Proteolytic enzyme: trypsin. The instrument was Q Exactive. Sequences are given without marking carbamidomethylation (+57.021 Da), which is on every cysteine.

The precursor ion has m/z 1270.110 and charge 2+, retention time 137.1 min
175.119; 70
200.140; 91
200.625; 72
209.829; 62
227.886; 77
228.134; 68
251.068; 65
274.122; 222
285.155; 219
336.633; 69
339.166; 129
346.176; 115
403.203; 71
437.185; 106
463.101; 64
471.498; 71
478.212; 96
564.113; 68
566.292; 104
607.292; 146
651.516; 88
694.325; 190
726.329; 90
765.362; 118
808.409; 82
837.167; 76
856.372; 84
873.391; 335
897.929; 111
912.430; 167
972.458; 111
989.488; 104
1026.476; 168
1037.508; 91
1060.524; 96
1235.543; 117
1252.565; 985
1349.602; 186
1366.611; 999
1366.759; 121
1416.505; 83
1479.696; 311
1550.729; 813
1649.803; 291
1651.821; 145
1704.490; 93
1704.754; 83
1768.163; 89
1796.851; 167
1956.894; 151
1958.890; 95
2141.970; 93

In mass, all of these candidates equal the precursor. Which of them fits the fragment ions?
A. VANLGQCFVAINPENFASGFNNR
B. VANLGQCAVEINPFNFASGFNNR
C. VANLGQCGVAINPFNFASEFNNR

A fits best.

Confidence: very high
Peak identities: 175.119 y_1 | 200.140 NL-CO internal | 228.134 NL internal | 285.155 b_3 | 403.203 y_3 | 478.212 CFVA internal | 566.292 b_6-NH3 | 607.292 y_5 | 694.325 y_6 | 726.329 b_7-NH3 | 765.362 y_7 | 873.391 b_8-NH3 | 912.430 y_8 | 972.458 b_9-NH3 | 989.488 b_9 | 1026.476 y_9 | 1060.524 b_10 | 1235.543 y_11-NH3 | 1252.565 y_11 | 1366.611 y_12 | 1479.696 y_13 | 1550.729 y_14 | 1649.803 y_15 | 1796.851 y_16 | 1956.894 y_17 | 2141.970 y_19